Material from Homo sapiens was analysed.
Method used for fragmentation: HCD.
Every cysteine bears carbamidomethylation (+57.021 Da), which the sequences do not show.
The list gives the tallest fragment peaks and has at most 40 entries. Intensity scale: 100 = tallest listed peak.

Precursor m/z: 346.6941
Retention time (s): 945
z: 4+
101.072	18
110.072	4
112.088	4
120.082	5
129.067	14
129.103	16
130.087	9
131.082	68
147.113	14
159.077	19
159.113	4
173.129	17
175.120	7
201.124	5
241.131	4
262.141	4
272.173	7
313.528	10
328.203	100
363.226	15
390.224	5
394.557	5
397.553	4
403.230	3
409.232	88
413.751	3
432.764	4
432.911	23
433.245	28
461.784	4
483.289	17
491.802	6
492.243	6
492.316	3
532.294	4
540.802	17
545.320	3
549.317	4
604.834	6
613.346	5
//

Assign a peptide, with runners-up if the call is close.
SAGADTRPTVRPR (almost certain)

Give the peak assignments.
| m/z | ion |
|---|---|
| 101.072 | int AG-CO |
| 112.088 | immonium R-NH3 |
| 129.067 | int AG |
| 131.082 | a(2) |
| 159.077 | b(2) |
| 173.129 | int TV-CO |
| 175.120 | y(1) |
| 201.124 | int TV |
| 272.173 | y(2) |
| 328.203 | y(8)(3+) |
| 363.226 | y(6)(2+) |
| 390.224 | y(10)(3+) |
| 409.232 | y(11)(3+) |
| 432.764 | y(7)-NH3(2+) |
| 432.911 | y(12)(3+) |
| 433.245 | y(12)(3+) M+1 |
| 483.289 | y(8)-NH3(2+) |
| 491.802 | y(8)(2+) |
| 540.802 | y(9)-NH3(2+) |
| 549.317 | y(9)(2+) |
| 604.834 | y(11)-NH3(2+) |
| 613.346 | y(11)(2+) |

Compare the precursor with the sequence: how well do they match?
Calc. m/z 346.6917, error +6.8 ppm.

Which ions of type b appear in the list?
b2.

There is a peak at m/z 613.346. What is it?
You are looking at y(11)(2+) at m/z 613.346, which corresponds to the last 11 residues (GADTRPTVRPR), charge 2+.

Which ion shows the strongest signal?
The peak at m/z 328.203 comes from y(8)(3+), that is, the last 8 residues (TRPTVRPR), charge 3+.